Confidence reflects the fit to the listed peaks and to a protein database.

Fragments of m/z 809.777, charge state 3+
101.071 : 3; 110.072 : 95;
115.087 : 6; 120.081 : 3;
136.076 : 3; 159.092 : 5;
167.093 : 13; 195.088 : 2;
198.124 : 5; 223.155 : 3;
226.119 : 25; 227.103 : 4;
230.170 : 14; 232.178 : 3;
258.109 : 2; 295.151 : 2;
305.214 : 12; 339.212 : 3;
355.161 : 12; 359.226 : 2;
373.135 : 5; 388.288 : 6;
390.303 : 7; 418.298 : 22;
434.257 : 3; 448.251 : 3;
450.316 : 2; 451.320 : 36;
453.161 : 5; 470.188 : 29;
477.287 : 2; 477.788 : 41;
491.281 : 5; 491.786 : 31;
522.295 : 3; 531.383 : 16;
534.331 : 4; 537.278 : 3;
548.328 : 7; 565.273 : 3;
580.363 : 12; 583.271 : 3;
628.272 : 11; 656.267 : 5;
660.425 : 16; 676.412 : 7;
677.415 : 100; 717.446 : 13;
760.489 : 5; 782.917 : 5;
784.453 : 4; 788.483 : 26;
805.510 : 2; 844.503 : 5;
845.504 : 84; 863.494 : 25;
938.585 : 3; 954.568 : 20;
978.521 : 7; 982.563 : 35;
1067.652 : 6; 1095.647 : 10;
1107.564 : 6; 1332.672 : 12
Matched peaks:
| m/z | ion |
|---|---|
| 451.320 | y1 +K(tmtpro) |
| 580.363 | y2 +E |
| 677.415 | y3 +P |
| 339.212 | y3++ |
| 863.494 | y4 +W |
| 978.521 | y5 +D |
| 1107.564 | y6 +E |
| 1332.672 | y8 +PQ |
| 418.298 | b1 +(tmtpro)-L |
| 531.383 | b2 +I |
| 660.425 | b3 +E |
| 717.446 | b4 +G |
| 788.483 | b5 +A |
| 845.504 | b6 +G |
| 982.563 | b7 +H |
| 491.786 | b7++ |
| 1095.647 | b8 +L |
| 548.328 | b8++ |
| 782.917 | b12++ |
| 390.303 | a1 |
| 760.489 | a5 |
| 954.568 | a7 |
| 1067.652 | a8 |
| 167.093 | internal-GH-CO |
| 195.088 | internal-GH |
| 198.124 | internal-PQ-CO |
| 226.119 | internal-PQ |
| 227.103 | internal-PE |
| 258.109 | internal-QE |
| 355.161 | internal-PQE |
| 373.135 | internal-QED |
| 470.188 | internal-PQED |
| 656.267 | internal-PQEDW |
| 101.071 | imm Q |
| 110.072 | imm H |
| 159.092 | imm W |
| 305.214 | whole tag |
Candidates:
- (tmtpro)-LIEGAGHLPQEDWPEK(tmtpro) [99%]
Monoisotopic mass: 2426.3091 Da; Bond coverage: 14 of 15; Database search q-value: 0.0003; Residues the ladder does not order: P9-Q10

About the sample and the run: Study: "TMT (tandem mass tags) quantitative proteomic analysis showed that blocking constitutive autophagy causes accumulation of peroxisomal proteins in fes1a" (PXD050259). Sample: Arabidopsis thaliana. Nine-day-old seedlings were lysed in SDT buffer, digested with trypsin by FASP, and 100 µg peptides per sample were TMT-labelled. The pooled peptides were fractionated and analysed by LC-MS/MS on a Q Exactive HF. Conditions of this sample: material: seedlings; medium: MS solid medium. Protease for the digest: trypsin. The mass spectrometer used was Q Exactive HF, with HCD as the fragmentation method.